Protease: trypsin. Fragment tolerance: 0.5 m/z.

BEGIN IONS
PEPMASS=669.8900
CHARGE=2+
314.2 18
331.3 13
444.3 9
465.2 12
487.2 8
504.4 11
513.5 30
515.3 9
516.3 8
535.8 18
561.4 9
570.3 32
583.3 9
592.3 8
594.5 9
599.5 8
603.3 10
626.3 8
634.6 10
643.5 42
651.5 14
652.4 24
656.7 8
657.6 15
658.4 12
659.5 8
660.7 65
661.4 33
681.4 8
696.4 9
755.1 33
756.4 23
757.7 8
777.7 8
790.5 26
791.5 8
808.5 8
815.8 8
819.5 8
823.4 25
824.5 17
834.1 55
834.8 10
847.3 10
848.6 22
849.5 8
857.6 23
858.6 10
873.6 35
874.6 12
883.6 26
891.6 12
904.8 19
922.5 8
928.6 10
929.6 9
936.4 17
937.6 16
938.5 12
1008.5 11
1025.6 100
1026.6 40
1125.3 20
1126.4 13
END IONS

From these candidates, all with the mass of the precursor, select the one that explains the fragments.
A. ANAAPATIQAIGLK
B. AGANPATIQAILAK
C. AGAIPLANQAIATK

Result: B, AGANPATIQAILAK.

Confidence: 0.99
Assigned peaks: 331.3 = y3 | 444.3 = y4 | 515.3 = y5 | 643.5 = y6 | 756.4 = y7 | 857.6 = y8 | 928.6 = y9 | 1025.6 = y10 | 513.5 = y10++ | 570.3 = y11++ | 634.6 = y13++ | 314.2 = b4 | 583.3 = b7 | 696.4 = b8 | 465.2 = b6-NH3 | 660.7 = p-H2O++ | 858.6 = y8 isotope | 1026.6 = y10 isotope